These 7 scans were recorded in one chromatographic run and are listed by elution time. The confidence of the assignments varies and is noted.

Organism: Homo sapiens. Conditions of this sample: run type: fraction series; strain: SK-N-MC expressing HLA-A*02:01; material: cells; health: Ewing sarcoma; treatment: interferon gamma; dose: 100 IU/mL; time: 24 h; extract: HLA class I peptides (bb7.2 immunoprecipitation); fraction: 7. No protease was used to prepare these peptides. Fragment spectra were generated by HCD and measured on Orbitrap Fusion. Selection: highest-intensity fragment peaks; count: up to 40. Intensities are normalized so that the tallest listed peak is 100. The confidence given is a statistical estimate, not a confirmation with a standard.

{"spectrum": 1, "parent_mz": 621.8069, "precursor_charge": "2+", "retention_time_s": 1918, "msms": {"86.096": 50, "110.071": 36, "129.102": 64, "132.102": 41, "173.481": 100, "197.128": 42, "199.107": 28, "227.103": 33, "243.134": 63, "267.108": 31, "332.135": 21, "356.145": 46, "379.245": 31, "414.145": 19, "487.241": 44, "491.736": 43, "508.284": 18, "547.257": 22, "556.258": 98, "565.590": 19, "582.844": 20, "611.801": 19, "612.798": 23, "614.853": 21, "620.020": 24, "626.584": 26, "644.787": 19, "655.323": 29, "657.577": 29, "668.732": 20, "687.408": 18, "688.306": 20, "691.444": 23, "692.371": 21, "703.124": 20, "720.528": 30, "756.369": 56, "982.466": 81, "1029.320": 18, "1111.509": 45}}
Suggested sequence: KLHEM[Oxidation]TPEEI
Estimated probability: 95%
Assignments: {"556.258": "b9(2+)", "982.466": "b8", "243.134": "y2-H2O", "756.369": "b6", "86.096": "L/I immonium", "356.145": "PEE internal", "1111.509": "b9", "487.241": "y4", "491.736": "b8(2+)", "132.102": "y1", "110.071": "H immonium", "227.103": "PE internal", "379.245": "b3", "267.108": "HE internal", "655.323": "b5", "199.107": "TP internal", "612.798": "parent-H2O(2+)", "547.257": "b9-H2O(2+)", "692.371": "b6-CH4SO", "414.145": "HEM[Oxidation] internal", "508.284": "b4"}

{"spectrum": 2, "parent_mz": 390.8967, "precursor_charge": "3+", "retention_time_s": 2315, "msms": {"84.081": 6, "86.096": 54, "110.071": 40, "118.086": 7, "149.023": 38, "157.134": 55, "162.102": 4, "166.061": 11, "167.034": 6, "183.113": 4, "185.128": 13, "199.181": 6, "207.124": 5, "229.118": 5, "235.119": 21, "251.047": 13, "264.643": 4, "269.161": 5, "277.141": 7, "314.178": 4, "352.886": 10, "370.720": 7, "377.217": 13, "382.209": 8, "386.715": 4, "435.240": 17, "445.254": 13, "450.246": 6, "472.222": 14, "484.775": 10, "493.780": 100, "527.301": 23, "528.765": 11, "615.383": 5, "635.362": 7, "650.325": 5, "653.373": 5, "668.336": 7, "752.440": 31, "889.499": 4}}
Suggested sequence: ALPHHRVIEV
Estimated probability: 95%
Assignments: {"493.780": "y8(2+)", "157.134": "a2", "86.096": "L/I immonium", "110.071": "H immonium", "752.440": "y6", "527.301": "b9(2+)", "235.119": "PH internal", "445.254": "y7(2+)", "185.128": "b2", "484.775": "y8-H2O(2+)", "118.086": "y1", "207.124": "PH-CO internal", "615.383": "y5", "229.118": "y2-H2O", "889.499": "y7"}

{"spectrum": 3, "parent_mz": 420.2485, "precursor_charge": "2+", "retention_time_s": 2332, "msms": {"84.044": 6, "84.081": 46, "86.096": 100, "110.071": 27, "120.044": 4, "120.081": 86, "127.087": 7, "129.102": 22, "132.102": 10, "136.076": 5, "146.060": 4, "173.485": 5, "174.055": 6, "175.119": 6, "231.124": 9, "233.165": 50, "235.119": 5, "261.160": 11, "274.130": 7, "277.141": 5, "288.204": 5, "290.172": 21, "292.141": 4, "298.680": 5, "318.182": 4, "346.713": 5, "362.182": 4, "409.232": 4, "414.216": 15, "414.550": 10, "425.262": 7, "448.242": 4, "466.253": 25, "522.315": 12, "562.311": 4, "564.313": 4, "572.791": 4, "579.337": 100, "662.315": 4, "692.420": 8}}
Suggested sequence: FIGPHRI
Estimated probability: 90%
Assignments: {"86.096": "L/I immonium", "579.337": "y5", "120.081": "F immonium", "233.165": "a2", "110.071": "H immonium", "290.172": "y5(2+)", "522.315": "y4", "261.160": "b2", "132.102": "y1", "692.420": "y6", "425.262": "y3", "235.119": "PH internal", "346.713": "y6(2+)", "288.204": "y2", "292.141": "GPH internal", "562.311": "y5-NH3", "448.242": "GPHR internal", "318.182": "b3"}

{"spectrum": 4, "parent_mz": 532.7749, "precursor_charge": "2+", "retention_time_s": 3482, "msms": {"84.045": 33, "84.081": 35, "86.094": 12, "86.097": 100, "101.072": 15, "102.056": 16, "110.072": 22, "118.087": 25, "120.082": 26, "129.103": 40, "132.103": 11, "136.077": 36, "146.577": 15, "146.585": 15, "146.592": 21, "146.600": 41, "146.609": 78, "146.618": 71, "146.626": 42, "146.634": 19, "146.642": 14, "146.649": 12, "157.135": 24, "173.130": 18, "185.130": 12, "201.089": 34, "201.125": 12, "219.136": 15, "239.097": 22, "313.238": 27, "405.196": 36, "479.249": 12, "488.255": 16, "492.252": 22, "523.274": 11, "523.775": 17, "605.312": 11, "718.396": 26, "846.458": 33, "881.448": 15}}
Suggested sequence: no confident match

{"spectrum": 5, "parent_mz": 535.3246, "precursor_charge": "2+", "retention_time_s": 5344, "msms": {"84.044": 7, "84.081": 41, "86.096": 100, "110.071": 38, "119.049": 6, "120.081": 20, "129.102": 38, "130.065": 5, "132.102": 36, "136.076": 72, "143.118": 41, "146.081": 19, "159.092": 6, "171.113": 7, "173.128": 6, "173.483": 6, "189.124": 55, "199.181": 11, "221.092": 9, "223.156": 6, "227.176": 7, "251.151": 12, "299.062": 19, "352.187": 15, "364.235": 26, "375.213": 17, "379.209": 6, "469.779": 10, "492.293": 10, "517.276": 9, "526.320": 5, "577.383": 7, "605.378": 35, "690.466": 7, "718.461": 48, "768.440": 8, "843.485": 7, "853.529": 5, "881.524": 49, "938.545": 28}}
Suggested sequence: LLHLGALYGI
Estimated probability: 95%
Assignments: {"86.096": "L/I immonium", "136.076": "Y immonium", "189.124": "y2", "881.524": "b8", "718.461": "b7", "110.071": "H immonium", "132.102": "y1", "605.378": "b6", "938.545": "b9", "364.235": "b3", "352.187": "y3", "251.151": "LH internal", "199.181": "a2", "469.779": "b9(2+)", "221.092": "YG internal", "577.383": "a6", "227.176": "b2", "690.466": "a7", "171.113": "y2-H2O", "379.209": "HLGA internal", "223.156": "LH-CO internal", "526.320": "parent-H2O(2+)", "853.529": "a8"}

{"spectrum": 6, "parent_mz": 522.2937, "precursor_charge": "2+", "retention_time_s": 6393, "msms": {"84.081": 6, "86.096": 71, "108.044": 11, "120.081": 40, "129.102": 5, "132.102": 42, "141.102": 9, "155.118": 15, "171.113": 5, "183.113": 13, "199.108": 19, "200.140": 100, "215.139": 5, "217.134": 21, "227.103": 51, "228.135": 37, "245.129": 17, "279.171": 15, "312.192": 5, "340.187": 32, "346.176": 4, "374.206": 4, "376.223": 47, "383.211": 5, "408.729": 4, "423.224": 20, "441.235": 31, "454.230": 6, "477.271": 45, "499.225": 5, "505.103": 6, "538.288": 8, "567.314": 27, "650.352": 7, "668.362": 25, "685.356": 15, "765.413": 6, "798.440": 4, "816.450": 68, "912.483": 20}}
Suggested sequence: NIPEITPFL
Estimated probability: 99%
Assignments: {"200.140": "a2", "86.096": "L/I immonium", "816.450": "y7", "227.103": "PE internal", "376.223": "y3", "477.271": "y4", "132.102": "y1", "120.081": "F immonium", "228.135": "b2", "340.187": "IPE internal", "441.235": "PEIT internal", "567.314": "b5", "668.362": "b6", "217.134": "PF-CO internal", "912.483": "b8", "199.108": "TP internal", "245.129": "PF internal", "685.356": "PEITPF internal", "279.171": "y2", "538.288": "PEITP internal", "650.352": "b6-H2O", "765.413": "b7", "454.230": "b4", "215.139": "IT internal", "312.192": "ITP internal", "171.113": "TP-CO internal", "346.176": "TPF internal", "798.440": "y7-H2O"}

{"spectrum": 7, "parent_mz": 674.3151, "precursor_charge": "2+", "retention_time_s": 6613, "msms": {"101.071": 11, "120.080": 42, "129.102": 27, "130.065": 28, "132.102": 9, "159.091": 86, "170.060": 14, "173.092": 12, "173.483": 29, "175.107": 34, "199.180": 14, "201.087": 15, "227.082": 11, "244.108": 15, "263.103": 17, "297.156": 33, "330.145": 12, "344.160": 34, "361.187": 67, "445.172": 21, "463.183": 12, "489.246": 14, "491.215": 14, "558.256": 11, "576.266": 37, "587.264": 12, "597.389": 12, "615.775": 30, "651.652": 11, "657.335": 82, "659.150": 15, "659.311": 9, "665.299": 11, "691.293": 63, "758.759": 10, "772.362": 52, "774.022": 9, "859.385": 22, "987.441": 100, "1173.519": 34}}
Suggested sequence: EAFDLDPAQWGV
Estimated probability: 99%
Assignments: {"987.441": "b9", "159.091": "W immonium", "657.335": "y6", "361.187": "y3", "691.293": "b6", "772.362": "y7", "120.080": "F immonium", "576.266": "b5", "175.107": "y2", "1173.519": "b10", "297.156": "PAQ internal", "859.385": "b8", "445.172": "b4-H2O", "263.103": "FD internal", "201.087": "b2", "244.108": "WG internal", "491.215": "FDLD internal", "489.246": "y4", "463.183": "b4", "173.092": "a2", "330.145": "b3-H2O", "101.071": "Q immonium", "558.256": "b5-H2O"}